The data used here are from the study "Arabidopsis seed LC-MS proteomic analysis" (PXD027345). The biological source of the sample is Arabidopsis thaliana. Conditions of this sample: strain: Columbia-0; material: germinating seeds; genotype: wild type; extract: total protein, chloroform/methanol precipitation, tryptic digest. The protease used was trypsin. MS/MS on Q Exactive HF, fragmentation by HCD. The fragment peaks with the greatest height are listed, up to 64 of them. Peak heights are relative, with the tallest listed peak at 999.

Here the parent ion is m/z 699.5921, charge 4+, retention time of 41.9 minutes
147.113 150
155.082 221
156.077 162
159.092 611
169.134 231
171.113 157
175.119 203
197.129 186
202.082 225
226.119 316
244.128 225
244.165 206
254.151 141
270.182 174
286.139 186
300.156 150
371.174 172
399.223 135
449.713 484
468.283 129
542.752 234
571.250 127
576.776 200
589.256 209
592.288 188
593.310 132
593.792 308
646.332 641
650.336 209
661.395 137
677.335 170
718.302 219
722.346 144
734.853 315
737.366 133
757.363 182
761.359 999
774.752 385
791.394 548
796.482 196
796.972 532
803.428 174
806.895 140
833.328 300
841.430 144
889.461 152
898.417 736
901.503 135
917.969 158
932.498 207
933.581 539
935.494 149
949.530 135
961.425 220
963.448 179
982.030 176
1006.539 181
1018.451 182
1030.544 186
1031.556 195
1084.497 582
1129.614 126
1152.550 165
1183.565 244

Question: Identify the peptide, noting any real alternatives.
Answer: [-17.0265]-QADKYEDKGPVIDAVVWHDGEVWR (99%)

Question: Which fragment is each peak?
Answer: 155.082 (a_2), 159.092 (immonium W), 169.134 (int PV-CO), 171.113 (int AV), 175.119 (y_1), 197.129 (int PV), 244.128 (int DK), 254.151 (int GPV), 270.182 (int AVV), 286.139 (int DAV), 300.156 (int IDA), 399.223 (int VIDA), 449.713 (y_7++), 542.752 (y_8++), 571.250 (b_5-H2O), 589.256 (b_5), 592.288 (y_9++), 593.310 (y_15+++), 646.332 (y_5), 677.335 (y_11++), 718.302 (b_6), 734.853 (y_12++), 757.363 (b_14++), 761.359 (y_6), 791.394 (y_13++), 806.895 (b_15++), 833.328 (b_7), 889.461 (y_15++), 898.417 (y_7), 917.969 (y_16++), 961.425 (b_8), 1018.451 (b_9), 1084.497 (y_8), 1183.565 (y_9)

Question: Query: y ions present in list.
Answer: y1, y5, y6, y7, y8, y9, y11, y12, y13, y15 and y16.

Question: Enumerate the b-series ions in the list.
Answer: b5, b6, b7, b8, b9, b14 and b15.

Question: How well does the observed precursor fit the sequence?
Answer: Theoretical m/z 699.5910; mass error +1.5 ppm.

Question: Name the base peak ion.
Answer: m/z 761.359: y_6, the last 6 residues (DGEVWR), charge 1+.